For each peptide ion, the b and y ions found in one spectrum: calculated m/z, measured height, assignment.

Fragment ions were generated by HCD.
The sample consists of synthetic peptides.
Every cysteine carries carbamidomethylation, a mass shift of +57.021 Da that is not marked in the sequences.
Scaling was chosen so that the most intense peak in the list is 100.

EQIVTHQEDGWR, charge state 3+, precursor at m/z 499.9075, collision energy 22
258.108 6 b2
395.678 2 y6 2+
418.220 6 y3
464.207 16 y7 2+
514.731 96 y8 2+
533.247 4 y4
564.265 100 y9 2+
620.807 67 y10 2+
662.289 2 y5
684.836 2 y11 2+
790.348 6 y6

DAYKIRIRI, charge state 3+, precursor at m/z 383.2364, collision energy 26
187.071 7 b2
279.198 2 y4 2+
335.740 7 y5 2+
399.787 27 y6 2+
481.319 100 y7 2+
516.837 19 y8 2+

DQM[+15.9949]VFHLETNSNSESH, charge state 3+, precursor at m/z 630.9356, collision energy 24
156.077 24 y1
243.109 11 y2
244.093 44 b2
372.151 3 y3
387.666 7 b6 2+
391.128 21 b3
438.178 5 y8 2+
444.208 3 b7 2+
459.183 13 y4
490.197 7 b4
508.729 12 b8 2+
559.241 8 y10 2+
573.226 13 y5
616.274 5 b10 2+
627.771 14 y11 2+
637.265 4 b5
659.790 5 b11 2+
660.258 21 y6
701.305 30 y12 2+
750.839 35 y13 2+
774.301 17 y7
824.357 100 y14 2+
824.849 73 b14 2+
875.349 16 y8
1004.392 8 y9
1016.451 8 b8
1117.498 7 b9